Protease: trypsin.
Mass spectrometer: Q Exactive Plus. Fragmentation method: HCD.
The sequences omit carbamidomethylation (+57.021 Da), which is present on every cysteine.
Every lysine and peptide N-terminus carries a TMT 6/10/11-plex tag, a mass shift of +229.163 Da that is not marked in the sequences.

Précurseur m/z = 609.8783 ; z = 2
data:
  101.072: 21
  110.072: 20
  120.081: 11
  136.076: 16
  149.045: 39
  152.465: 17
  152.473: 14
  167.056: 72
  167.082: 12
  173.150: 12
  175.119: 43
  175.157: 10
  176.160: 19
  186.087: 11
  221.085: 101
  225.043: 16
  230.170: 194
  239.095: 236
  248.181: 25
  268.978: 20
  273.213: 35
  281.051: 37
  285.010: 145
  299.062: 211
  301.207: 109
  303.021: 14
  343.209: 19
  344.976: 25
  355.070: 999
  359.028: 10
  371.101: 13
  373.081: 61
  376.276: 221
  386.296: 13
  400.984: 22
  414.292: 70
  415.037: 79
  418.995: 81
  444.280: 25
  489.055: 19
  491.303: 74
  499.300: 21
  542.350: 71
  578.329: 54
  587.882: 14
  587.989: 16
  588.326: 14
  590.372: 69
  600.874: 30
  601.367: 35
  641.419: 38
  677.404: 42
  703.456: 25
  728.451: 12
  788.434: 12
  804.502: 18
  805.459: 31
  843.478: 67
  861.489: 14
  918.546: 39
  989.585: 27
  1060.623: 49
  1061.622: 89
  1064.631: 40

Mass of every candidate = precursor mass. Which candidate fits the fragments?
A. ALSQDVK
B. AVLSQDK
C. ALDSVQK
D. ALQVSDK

Option D.

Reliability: 99%
Explained peaks:
101.07 imm. Q
230.17 intact tag
273.21 a(1)
301.21 b(1)
376.28 y(1)
386.30 a(2)
414.29 b(2)
491.30 y(2)
542.35 b(3)
578.33 y(3)
600.87 prec-H2O^2+
601.37 prec-NH3^2+
641.42 b(4)
677.40 y(4)
728.45 b(5)
788.43 y(5)-NH3
805.46 y(5)
843.48 b(6)
918.55 y(6)